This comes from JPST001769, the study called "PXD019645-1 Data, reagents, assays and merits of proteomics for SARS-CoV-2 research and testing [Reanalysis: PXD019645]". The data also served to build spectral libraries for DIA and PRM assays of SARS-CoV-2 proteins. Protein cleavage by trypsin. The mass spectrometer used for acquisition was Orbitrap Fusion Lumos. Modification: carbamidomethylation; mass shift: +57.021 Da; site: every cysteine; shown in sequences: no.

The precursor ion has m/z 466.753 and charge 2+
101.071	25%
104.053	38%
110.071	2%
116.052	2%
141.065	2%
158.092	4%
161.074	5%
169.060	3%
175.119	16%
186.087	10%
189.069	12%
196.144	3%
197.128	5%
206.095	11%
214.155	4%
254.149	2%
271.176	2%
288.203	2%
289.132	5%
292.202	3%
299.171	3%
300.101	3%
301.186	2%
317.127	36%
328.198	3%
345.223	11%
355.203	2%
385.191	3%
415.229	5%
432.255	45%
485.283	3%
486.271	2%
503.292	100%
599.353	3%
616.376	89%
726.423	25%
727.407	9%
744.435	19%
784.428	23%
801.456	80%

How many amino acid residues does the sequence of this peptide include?
A total of 9 residues.

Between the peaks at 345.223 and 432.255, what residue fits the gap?
It works out to 87.032, which fits serine (S) (residue mass 87.032).

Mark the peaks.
{"Q immonium": 101.071, "M immonium": 104.053, "y_1-NH3": 158.092, "a_2": 161.074, "y_1": 175.119, "internal GQ": 186.087, "b_2": 189.069, "y_2-NH3": 271.176, "y_2": 288.203, "a_3": 289.132, "internal GQL": 299.171, "b_3-NH3": 300.101, "b_3": 317.127, "y_3-NH3": 328.198, "y_3": 345.223, "y_4-NH3": 415.229, "y_4": 432.255, "y_5-H2O": 485.283, "y_5-NH3": 486.271, "y_5": 503.292, "y_6-NH3": 599.353, "y_6": 616.376, "y_7-H2O": 726.423, "y_7-NH3": 727.407, "y_7": 744.435, "y_8-NH3": 784.428, "y_8": 801.456}

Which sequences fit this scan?
MGQLASGIR
Match confidence: 99%
Alternative assignments: none close

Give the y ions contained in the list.
y1, y2, y3, y4, y5, y6, y7 and y8.

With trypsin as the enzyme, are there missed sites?
None.